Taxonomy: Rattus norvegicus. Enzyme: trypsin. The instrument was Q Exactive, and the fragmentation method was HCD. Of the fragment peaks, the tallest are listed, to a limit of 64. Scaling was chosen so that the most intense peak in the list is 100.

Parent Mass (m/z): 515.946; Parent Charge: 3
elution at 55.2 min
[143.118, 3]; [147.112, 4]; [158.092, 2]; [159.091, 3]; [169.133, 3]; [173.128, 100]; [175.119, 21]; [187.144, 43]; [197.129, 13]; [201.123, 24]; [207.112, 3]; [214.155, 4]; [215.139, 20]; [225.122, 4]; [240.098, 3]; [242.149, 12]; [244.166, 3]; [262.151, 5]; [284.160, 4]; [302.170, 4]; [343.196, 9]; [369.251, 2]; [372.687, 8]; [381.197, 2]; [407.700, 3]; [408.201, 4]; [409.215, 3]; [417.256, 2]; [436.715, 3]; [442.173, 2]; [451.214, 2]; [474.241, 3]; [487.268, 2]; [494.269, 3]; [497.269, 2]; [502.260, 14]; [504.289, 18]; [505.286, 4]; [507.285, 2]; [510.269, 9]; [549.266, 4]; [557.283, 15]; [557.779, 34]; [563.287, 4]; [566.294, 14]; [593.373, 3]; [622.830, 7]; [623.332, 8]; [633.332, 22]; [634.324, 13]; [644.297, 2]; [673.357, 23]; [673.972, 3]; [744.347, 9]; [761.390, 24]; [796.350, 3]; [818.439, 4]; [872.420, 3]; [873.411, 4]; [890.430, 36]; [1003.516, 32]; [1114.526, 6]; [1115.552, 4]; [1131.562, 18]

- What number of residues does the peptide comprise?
  The peptide is 13 residues long.

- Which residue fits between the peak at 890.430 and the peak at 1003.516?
  Between the peaks lies a gap of 113.086, matching leucine or isoleucine (L/I), for which the residue mass is 113.084.

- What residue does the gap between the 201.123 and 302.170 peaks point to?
  Measured gap 101.047 versus residue mass 101.048: a match to threonine (T).

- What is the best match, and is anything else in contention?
  1) SLTLQLEQESNKR	almost certain, 99%

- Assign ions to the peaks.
  158.092 [y1-NH3]; 173.128 [a2]; 175.119 [y1]; 187.144 [int(LT-CO)]; 197.129 [int(LT-H2O)]; 201.123 [b2]; 214.155 [int(LQ-CO)]; 215.139 [int(LT)]; 242.149 [int(LQ)]; 284.160 [b3-H2O]; 302.170 [b3]; 343.196 [int(TLQ)]; 372.687 [y6-NH3++]; 381.197 [y6++]; 417.256 [y3]; 436.715 [y7-H2O++]; 487.268 [y4-NH3]; 502.260 [y8++]; 504.289 [y4]; 510.269 [prec-NH3+++]; 557.283 [y9-H2O++]; 557.779 [y9-NH3++]; 566.294 [y9++]; 622.830 [y10++]; 623.332 [y10++ isotope]; 633.332 [y5]; 673.357 [y11++]; 761.390 [y6]; 872.420 [y7-H2O]; 873.411 [y7-NH3]; 890.430 [y7]; 1003.516 [y8]; 1131.562 [y9]

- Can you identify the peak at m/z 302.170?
  The ion observed at m/z 302.170 is b3. It represents the first 3 residues (SLT), charge 1+.

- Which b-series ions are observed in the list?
  b2 and b3.

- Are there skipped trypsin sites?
  1 altogether: after K12.